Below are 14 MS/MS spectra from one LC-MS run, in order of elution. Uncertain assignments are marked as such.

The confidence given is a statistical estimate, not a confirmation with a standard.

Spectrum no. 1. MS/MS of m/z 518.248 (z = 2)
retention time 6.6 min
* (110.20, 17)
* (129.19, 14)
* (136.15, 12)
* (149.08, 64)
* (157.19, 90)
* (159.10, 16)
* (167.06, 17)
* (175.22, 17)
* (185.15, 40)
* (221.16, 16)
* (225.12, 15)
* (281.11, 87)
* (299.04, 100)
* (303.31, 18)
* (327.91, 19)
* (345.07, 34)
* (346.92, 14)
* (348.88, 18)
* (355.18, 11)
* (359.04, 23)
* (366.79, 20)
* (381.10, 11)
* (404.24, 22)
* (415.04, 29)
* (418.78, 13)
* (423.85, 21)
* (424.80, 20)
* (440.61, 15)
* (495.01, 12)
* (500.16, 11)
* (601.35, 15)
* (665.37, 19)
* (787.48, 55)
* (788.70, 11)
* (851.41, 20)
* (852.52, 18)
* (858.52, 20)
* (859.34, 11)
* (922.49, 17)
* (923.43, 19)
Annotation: [(175.22, "y1 +R"), (303.31, "y3 +GA"), (404.24, "y4 +T"), (665.37, "y6 +NM(+15.99)"), (851.41, "y8 +GE"), (922.49, "y9 +A"), (185.15, "b2 +LA"), (157.19, "a2")]
Peptide matches:
1. LAGENM(+15.99)TGAR (0.90)
Modified residues: oxidation on M6; Monoisotopic mass: 1034.4815 Da; Explained intensity: 24%; Taxon: Apis mellifera; Order not shown by the fragments: G3-E4, N5-M6, G8-A9

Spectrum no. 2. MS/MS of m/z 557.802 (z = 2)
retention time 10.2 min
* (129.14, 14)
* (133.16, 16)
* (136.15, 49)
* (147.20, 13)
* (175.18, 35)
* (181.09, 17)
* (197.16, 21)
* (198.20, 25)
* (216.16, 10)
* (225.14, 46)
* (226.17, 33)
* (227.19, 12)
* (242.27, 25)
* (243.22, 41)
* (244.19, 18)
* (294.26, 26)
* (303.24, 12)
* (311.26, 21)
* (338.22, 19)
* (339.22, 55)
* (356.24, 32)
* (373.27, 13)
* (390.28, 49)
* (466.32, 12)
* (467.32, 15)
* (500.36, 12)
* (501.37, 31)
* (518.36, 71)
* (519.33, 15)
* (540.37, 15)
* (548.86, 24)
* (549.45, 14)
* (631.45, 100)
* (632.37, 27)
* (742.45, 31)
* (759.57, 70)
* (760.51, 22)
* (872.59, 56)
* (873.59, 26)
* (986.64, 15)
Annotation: [(147.20, "y1 +K"), (631.45, "y5"), (759.57, "y6 +Q"), (872.59, "y7 +L"), (986.64, "y8 +N"), (243.22, "b2 +QN"), (356.24, "b3 +L"), (129.14, "y1-H2O"), (500.36, "y4-NH3"), (742.45, "y6-NH3"), (225.14, "b2-H2O"), (338.22, "b3-H2O"), (339.22, "b3-NH3"), (466.32, "b4-H2O"), (467.32, "b4-NH3"), (548.86, "parent-H2O²⁺"), (632.37, "y5 M+1"), (760.51, "y6 M+1"), (873.59, "y7 M+1")]
Peptide matches:
1. QNLQNQNKK (0.95)
Modified residues: none; Monoisotopic mass: 1113.5891 Da; Explained intensity: 54%; Taxon: Apis mellifera; Order not shown by the fragments: N5-K8

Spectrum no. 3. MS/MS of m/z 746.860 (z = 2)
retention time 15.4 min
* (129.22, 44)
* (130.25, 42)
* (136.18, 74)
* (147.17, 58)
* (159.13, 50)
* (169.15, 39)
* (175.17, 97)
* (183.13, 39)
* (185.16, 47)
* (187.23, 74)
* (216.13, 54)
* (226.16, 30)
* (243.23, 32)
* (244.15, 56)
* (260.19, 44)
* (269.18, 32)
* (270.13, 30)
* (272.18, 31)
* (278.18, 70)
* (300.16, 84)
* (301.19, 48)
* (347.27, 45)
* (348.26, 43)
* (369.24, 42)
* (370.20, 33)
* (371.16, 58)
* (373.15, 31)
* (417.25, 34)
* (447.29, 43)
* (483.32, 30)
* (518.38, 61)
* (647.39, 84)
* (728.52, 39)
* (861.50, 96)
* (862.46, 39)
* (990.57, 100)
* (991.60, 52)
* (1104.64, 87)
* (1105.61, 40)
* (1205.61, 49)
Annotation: [(175.17, "y1 +R"), (417.25, "y3 +LE"), (518.38, "y4 +T"), (647.39, "y5 +E"), (861.50, "y7 +DV"), (990.57, "y8 +E"), (1104.64, "y9 +N"), (1205.61, "y10 +T"), (187.23, "b2 +VS"), (169.15, "b2-H2O"), (159.13, "a2"), (260.19, "a3"), (862.46, "y7 M+1"), (991.60, "y8 M+1"), (1105.61, "y9 M+1")]
Peptide matches:
1. VSTTNEDVETLER (0.99)
Modified residues: none; Monoisotopic mass: 1491.7053 Da; Explained intensity: 45%; Taxon: Apis mellifera; Order not shown by the fragments: V1-S2, D7-V8, L11-E12

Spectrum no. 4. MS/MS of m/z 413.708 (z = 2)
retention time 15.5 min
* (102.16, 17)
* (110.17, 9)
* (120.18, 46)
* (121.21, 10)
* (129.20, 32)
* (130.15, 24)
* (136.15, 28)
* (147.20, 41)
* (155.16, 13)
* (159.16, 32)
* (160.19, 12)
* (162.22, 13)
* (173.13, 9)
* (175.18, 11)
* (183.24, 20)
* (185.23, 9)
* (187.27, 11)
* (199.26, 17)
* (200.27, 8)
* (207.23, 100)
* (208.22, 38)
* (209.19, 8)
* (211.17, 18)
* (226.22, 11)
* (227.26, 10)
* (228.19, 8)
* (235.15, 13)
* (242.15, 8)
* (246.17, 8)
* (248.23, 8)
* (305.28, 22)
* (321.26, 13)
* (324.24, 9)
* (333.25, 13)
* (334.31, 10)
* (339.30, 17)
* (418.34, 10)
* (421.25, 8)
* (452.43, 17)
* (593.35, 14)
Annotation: none
Peptide matches: no reliable match

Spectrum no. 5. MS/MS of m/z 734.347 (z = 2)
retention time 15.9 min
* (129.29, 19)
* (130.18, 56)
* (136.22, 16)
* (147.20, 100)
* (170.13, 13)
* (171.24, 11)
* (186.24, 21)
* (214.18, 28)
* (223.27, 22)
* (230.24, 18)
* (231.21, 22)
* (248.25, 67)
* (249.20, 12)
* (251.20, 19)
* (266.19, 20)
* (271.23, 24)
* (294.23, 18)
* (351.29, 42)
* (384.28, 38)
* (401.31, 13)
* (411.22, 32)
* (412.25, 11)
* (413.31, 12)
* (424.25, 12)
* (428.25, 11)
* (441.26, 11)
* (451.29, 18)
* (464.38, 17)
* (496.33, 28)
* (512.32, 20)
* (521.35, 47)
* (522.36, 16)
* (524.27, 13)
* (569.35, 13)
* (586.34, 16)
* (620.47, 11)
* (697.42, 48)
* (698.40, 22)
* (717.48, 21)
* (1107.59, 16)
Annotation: none
Peptide matches: not identified

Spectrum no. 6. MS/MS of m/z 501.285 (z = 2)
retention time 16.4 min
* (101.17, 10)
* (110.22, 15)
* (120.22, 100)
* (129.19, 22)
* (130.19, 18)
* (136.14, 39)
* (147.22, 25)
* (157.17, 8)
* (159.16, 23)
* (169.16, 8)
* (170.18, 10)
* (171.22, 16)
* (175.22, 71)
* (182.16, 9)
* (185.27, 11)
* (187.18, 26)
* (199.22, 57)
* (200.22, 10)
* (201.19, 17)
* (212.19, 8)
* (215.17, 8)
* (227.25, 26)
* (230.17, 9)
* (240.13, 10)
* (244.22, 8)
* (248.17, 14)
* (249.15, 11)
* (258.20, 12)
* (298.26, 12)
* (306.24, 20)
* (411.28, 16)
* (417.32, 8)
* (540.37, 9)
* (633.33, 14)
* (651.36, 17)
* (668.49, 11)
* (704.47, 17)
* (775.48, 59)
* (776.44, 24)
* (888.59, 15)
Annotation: [(175.22, "y1 +R"), (417.32, "y3 +IE"), (633.33, "y5 +SE"), (704.47, "y6 +A"), (775.48, "y7 +A"), (888.59, "y8 +L"), (227.25, "b2 +IL"), (298.26, "b3 +A"), (157.17, "y1-H2O"), (199.22, "a2"), (776.44, "y7 M+1")]
Peptide matches:
1. ILAASEIER (0.95)
Modified residues: none; Monoisotopic mass: 1000.5553 Da; Explained intensity: 38%; Taxon: Apis mellifera; Order not shown by the fragments: S5-E6, I7-E8

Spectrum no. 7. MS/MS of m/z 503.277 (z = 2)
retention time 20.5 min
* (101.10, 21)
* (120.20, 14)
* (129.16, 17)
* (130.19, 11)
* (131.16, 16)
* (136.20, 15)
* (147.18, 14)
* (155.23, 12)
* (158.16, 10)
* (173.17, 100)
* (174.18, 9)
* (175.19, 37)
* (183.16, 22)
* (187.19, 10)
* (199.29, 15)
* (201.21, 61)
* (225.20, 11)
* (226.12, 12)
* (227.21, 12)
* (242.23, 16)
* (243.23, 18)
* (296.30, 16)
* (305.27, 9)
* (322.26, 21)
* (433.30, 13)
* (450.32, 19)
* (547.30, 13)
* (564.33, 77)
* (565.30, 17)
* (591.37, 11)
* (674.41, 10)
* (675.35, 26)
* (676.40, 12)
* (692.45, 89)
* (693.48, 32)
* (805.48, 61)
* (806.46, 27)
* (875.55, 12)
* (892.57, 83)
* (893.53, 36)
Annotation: [(175.19, "y1 +R"), (322.26, "y2 +F"), (450.32, "y3 +Q"), (564.33, "y4 +N"), (692.45, "y5 +Q"), (805.48, "y6 +L"), (892.57, "y7 +S"), (201.21, "b2 +LS"), (158.16, "y1-NH3"), (305.27, "y2-NH3"), (433.30, "y3-NH3"), (547.30, "y4-NH3"), (674.41, "y5-H2O"), (675.35, "y5-NH3"), (875.55, "y7-NH3"), (183.16, "b2-H2O"), (296.30, "b3-H2O"), (173.17, "a2"), (120.20, "immonium F"), (565.30, "y4 M+1"), (676.40, "y5-NH3 M+1"), (693.48, "y5 M+1"), (806.46, "y6 M+1"), (893.53, "y7 M+1")]
Peptide matches:
1. LSLQNQFR (0.99)
Modified residues: none; Monoisotopic mass: 1004.5403 Da; Explained intensity: 79%; Taxon: Apis mellifera; Order not shown by the fragments: none

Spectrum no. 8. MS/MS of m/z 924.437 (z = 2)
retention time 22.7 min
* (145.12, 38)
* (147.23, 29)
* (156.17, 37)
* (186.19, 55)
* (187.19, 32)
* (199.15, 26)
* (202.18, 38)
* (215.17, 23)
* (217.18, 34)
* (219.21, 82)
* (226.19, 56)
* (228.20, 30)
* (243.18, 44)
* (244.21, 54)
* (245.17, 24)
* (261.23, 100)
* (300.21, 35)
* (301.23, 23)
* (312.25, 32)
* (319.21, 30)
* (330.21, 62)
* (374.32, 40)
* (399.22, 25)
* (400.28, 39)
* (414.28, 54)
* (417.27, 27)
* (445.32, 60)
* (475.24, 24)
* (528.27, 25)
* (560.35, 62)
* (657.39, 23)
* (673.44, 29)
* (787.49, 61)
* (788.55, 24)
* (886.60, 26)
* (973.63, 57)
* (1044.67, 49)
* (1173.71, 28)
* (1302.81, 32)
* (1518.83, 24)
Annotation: none
Peptide matches: unknown

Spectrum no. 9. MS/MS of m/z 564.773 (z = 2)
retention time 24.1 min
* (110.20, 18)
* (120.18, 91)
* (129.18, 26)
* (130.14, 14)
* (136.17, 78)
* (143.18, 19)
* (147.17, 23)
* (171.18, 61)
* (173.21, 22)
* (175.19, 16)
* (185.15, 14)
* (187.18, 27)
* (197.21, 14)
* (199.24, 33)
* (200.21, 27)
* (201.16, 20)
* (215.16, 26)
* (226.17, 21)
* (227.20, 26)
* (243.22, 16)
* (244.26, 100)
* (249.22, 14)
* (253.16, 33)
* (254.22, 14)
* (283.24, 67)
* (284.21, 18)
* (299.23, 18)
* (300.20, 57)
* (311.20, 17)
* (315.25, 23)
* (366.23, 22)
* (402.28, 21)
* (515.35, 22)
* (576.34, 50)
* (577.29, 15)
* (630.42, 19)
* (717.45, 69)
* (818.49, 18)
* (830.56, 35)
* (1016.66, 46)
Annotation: [(147.17, "y1 +K"), (576.34, "y5"), (818.49, "y7 +LE"), (311.20, "b2 +FY"), (129.18, "y1-H2O"), (283.24, "a2"), (136.17, "immonium Y"), (577.29, "y5 M+1")]
Peptide matches:
1. FYLEPNSMK (0.45)
2. none of these (0.55)

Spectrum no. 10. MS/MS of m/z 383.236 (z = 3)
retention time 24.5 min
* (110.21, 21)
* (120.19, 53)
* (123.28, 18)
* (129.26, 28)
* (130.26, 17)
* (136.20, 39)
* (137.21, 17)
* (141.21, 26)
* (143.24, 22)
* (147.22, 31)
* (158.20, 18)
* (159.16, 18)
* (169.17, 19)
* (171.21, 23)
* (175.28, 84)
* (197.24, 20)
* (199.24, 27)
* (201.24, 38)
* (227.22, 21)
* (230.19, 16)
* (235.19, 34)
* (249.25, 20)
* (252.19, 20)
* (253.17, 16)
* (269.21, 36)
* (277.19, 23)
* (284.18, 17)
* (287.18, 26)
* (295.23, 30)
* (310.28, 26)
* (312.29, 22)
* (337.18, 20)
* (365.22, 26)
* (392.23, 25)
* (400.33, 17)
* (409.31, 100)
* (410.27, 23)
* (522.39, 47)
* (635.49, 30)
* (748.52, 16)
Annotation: [(175.28, "y1 +R"), (312.29, "y2 +H"), (409.31, "y3 +P"), (522.39, "y4 +L"), (635.49, "y5 +I"), (748.52, "y6 +L"), (171.21, "b2 +IG"), (400.33, "b4 +TQ"), (158.20, "y1-NH3"), (295.23, "y2-NH3"), (392.23, "y3-NH3"), (143.24, "a2"), (110.21, "immonium H"), (410.27, "y3 M+1")]
Peptide matches:
1. IGTQLILPHR (0.98)
Modified residues: none; Monoisotopic mass: 1146.6873 Da; Explained intensity: 42%; Taxon: Apis mellifera; Order not shown by the fragments: I1-G2, T3-Q4

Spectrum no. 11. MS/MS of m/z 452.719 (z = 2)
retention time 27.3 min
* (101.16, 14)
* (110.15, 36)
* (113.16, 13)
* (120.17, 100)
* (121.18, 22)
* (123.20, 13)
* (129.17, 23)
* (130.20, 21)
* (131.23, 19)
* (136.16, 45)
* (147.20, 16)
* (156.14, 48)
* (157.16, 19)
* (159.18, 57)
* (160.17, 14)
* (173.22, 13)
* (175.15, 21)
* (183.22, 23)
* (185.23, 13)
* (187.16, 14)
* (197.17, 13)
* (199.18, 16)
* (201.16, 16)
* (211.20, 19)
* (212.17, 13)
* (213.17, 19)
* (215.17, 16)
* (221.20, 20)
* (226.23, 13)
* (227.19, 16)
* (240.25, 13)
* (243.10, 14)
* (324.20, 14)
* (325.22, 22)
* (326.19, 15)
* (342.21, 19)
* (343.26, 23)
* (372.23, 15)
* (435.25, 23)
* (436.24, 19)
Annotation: none
Peptide matches: unassigned

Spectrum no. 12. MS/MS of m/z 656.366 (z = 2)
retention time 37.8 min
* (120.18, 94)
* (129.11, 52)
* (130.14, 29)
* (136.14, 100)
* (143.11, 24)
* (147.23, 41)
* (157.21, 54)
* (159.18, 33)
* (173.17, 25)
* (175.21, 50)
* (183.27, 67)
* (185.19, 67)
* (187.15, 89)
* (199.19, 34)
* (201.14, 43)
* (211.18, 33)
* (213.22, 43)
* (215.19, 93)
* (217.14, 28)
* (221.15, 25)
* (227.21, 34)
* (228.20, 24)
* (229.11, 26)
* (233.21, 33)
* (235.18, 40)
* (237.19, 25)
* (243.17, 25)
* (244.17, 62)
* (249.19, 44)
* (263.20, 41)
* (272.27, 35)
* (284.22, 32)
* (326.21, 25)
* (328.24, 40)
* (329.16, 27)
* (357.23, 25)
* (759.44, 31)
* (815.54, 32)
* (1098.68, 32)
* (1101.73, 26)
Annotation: none
Peptide matches: none found

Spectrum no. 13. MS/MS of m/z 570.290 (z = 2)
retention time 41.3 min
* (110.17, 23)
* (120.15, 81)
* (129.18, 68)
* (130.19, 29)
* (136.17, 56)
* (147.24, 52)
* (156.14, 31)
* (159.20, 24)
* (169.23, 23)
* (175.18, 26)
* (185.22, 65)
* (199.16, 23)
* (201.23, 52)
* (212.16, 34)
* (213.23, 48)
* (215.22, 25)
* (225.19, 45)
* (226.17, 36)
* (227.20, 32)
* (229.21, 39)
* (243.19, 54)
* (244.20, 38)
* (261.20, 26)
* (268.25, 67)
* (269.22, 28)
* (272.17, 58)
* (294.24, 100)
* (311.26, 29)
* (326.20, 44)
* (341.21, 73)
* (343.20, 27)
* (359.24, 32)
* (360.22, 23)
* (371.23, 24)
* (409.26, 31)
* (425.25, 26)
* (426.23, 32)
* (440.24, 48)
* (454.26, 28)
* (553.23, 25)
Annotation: [(147.24, "y1 +K"), (294.24, "y2 +F"), (409.26, "y3 +D"), (243.19, "b2 +QN"), (129.18, "y1-H2O"), (225.19, "b2-H2O"), (454.26, "b4-NH3"), (215.22, "a2"), (120.15, "immonium F")]
Peptide matches:
1. QNIDIFDFK (0.50)
2. none of these (0.50)

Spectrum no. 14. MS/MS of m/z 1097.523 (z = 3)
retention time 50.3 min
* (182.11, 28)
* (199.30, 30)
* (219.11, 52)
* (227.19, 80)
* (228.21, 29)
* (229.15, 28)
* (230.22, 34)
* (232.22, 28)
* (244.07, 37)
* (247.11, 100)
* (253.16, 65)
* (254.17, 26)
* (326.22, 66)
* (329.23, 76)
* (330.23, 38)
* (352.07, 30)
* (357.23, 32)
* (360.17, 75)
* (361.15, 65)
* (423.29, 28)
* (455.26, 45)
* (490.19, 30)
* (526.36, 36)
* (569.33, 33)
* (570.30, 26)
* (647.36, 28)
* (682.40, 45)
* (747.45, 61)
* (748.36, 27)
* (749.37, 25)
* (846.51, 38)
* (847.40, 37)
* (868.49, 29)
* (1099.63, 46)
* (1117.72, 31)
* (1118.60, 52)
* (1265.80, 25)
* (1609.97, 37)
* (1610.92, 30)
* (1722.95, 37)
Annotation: none
Peptide matches: unassigned

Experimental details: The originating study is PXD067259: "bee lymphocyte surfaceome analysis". This sample is of Apis mellifera origin. Recorded for this sample: material: hemocytes; extract: cell-surface tryptic shaving peptides. Cleavage enzyme: trypsin. Data were collected with HCD fragmentation on Orbitrap Exploris 240. Fragments were measured at unit resolution, so match them within 0.5 m/z.